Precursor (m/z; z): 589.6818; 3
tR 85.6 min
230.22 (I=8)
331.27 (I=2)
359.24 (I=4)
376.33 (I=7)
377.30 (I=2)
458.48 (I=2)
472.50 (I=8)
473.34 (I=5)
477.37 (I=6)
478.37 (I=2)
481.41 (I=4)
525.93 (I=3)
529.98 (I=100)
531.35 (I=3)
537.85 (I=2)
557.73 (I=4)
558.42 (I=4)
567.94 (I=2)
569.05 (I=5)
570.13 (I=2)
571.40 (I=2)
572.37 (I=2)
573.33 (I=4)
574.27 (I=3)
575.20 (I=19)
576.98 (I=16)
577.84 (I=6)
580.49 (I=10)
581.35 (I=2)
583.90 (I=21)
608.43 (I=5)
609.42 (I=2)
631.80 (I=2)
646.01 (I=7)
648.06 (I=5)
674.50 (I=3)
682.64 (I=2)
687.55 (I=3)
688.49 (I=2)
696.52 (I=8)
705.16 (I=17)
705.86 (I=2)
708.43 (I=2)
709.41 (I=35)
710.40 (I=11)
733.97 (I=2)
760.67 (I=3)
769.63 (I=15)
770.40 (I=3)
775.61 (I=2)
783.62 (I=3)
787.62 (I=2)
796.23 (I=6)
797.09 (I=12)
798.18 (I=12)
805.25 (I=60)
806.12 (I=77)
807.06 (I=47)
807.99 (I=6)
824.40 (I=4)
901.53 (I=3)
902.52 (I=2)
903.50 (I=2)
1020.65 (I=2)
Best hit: [TMT6plex]-ENLK[TMT6plex]DTMTK[TMT6plex] [0.99]
Modified residues: a TMT 6/10/11-plex tag on the N-terminus, a TMT 6/10/11-plex tag on K4 and a TMT 6/10/11-plex tag on K9 | Theoretical neutral mass: 1766.0217 Da | Bonds covered: 7 of 8 | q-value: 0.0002 | Protein: CD151 antigen (CD151, P48509) | Residues: 124-132 | Organism: Homo sapiens | Order not shown by the fragments: L3-K4
Assignments: 359.24 (b(1)), 376.33 (y(1)), 377.30 (y(1)+i), 472.50 (b(4)^2), 477.37 (y(2)), 478.37 (y(2)+i), 529.98 (b(5)^2), 558.42 (a(3)), 580.49 (b(6)^2), 583.90 (prec-H2O^3), 608.43 (y(3)), 609.42 (y(3)+i), 646.01 (b(7)^2), 648.06 (y(7)^2), 705.16 (y(8)^2), 709.41 (y(4)), 710.40 (y(4)+i), 824.40 (y(5))

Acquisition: Sampled organism(s): Homo sapiens. Conditions of this sample: strain: OCI-AML3; material: cells. Digested with trypsin. Fragmentation type: CID. The fragment scans are low resolution (about ±0.5 m/z).